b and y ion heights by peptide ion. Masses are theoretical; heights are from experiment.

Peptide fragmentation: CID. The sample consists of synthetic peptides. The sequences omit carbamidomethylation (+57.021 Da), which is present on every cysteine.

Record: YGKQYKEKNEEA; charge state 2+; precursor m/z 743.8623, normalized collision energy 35
699.338 : 1000 <b_11++>; 634.817 : 490 <b_10++>
1010.479 : 230 <y_8>; 633.820 : 180 <y_10++>
477.246 : 150 <b_4>; 1025.542 : 150 <b_8>
897.446 : 130 <b_7>; 719.321 : 120 <y_6>
847.416 : 120 <y_7>; 590.278 : 60 <y_5>
640.309 : 60 <b_5>; 662.331 : 50 <y_11++>
768.404 : 50 <b_6>; 513.274 : 40 <b_8++>
349.187 : 30 <b_3>; 570.296 : 30 <b_9++>
1138.537 : 30 <y_9>; 1139.584 : 30 <b_9>
449.227 : 10 <b_7++>; 462.183 : 10 <y_4>

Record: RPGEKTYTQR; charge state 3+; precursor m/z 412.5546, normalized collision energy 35
568.320 : 1000 <b_5>; 567.289 : 458 <y_4>
404.225 : 333 <y_3>; 335.188 : 271 <b_6++>
440.225 : 208 <b_4>; 540.278 : 208 <y_9++>
668.336 : 208 <y_5>; 398.719 : 125 <y_6++>
254.161 : 104 <b_2>; 669.368 : 83 <b_6>
175.119 : 62 <y_1>; 284.148 : 62 <y_4++>
491.751 : 62 <y_8++>; 531.272 : 62 <b_9++>
303.178 : 42 <y_2>; 311.183 : 42 <b_3>

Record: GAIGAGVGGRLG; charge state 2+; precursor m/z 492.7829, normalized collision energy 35
459.267 : 1000 <y_5>; 615.357 : 680 <y_7>
455.267 : 350 <b_11++>; 743.416 : 350 <y_9>
402.246 : 230 <y_4>; 526.298 : 220 <b_7>
370.208 : 190 <b_5>; 428.754 : 190 <y_10++>
558.336 : 190 <y_6>; 398.725 : 180 <b_10++>
686.394 : 150 <y_8>; 796.442 : 140 <b_10>
427.230 : 70 <b_6>; 299.171 : 60 <b_4>
583.320 : 60 <b_8>; 242.150 : 40 <b_3>
343.701 : 40 <y_8++>; 372.212 : 40 <y_9++>
189.123 : 30 <y_2>; 345.224 : 30 <y_3>
464.272 : 30 <y_11++>; 640.341 : 20 <b_9>

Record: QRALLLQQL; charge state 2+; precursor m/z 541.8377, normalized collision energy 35
476.290 : 1000 <b_8++>; 695.456 : 740 <b_6>
823.515 : 710 <b_7>; 582.372 : 470 <b_5>
501.303 : 370 <y_4>; 412.261 : 300 <b_7++>
260.160 : 290 <y_2>; 388.219 : 280 <y_3>
469.288 : 270 <b_4>; 614.387 : 190 <y_5>
798.508 : 100 <y_7>; 285.167 : 90 <b_2>
356.204 : 60 <b_3>; 348.232 : 30 <b_6++>
951.573 : 30 <b_8>; 727.471 : 20 <y_6>
477.808 : 10 <y_8++>

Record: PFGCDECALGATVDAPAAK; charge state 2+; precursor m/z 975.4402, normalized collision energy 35
900.479 : 1000 <y_10>; 1493.604 : 550 <b_14>
1050.402 : 490 <b_9>; 772.420 : 440 <y_8>
1013.563 : 400 <y_11>; 457.277 : 380 <y_5>
1373.673 : 360 <y_14>; 577.208 : 340 <b_5>
1244.630 : 310 <y_13>; 1279.508 : 280 <b_12>
1084.600 : 270 <y_12>; 572.304 : 250 <y_6>
386.240 : 240 <y_4>; 671.372 : 220 <y_7>
937.318 : 200 <b_8>; 1178.460 : 180 <b_11>
1564.641 : 160 <b_15>; 1488.700 : 150 <y_15>
843.457 : 130 <y_9>; 853.380 : 130 <y_17++>
926.914 : 120 <y_18++>; 866.281 : 110 <b_7>
1705.752 : 100 <y_17>; 1378.577 : 80 <b_13>
462.181 : 70 <b_4>; 706.250 : 70 <b_6>
1107.423 : 70 <b_10>; 1803.768 : 60 <b_18>
542.803 : 30 <y_12++>; 687.340 : 30 <y_14++>
1648.731 : 30 <y_16>; 824.869 : 20 <y_16++>
1732.731 : 20 <b_17>; 507.285 : 10 <y_11++>
622.819 : 10 <y_13++>

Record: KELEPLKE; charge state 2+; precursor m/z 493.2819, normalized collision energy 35
710.408 : 1000 <b_6>; 857.461 : 480 <y_7>
486.292 : 410 <y_4>; 728.419 : 370 <y_6>
838.503 : 260 <b_7>; 276.155 : 250 <y_2>
429.234 : 210 <y_7++>; 500.271 : 160 <b_4>
615.335 : 110 <y_5>; 597.324 : 100 <b_5>
258.145 : 90 <b_2>; 371.229 : 90 <b_3>
148.060 : 70 <y_1>; 389.239 : 50 <y_3>
243.650 : 30 <y_4++>; 364.713 : 10 <y_6++>

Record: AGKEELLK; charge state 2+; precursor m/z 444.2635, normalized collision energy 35
260.197 : 1000 <y_2>; 628.330 : 800 <b_6>
408.745 : 290 <y_7++>; 741.414 : 190 <b_7>
129.066 : 150 <b_2>; 147.113 : 150 <y_1>
373.281 : 100 <y_3>; 314.669 : 60 <b_6++>
371.211 : 60 <b_7++>; 380.234 : 60 <y_6++>
386.203 : 60 <b_4>; 759.461 : 60 <y_6>
258.127 : 30 <b_5++>; 316.187 : 30 <y_5++>
502.324 : 30 <y_4>; 515.246 : 20 <b_5>
816.483 : 20 <y_7>

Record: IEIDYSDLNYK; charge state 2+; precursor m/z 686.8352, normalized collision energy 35
1130.536 : 1000 <y_9>; 1017.452 : 580 <y_8>
739.362 : 430 <y_6>; 243.134 : 370 <b_2>
902.425 : 340 <y_7>; 565.772 : 180 <y_9++>
652.330 : 130 <y_5>; 634.308 : 120 <b_5>
471.245 : 100 <b_4>; 356.218 : 90 <b_3>
424.219 : 90 <y_3>; 537.303 : 60 <y_4>
949.451 : 60 <b_8>; 310.176 : 50 <y_2>
836.367 : 50 <b_7>; 1063.494 : 50 <b_9>
1259.579 : 50 <y_10>; 630.293 : 40 <y_10++>
721.340 : 40 <b_6>; 1226.558 : 30 <b_10>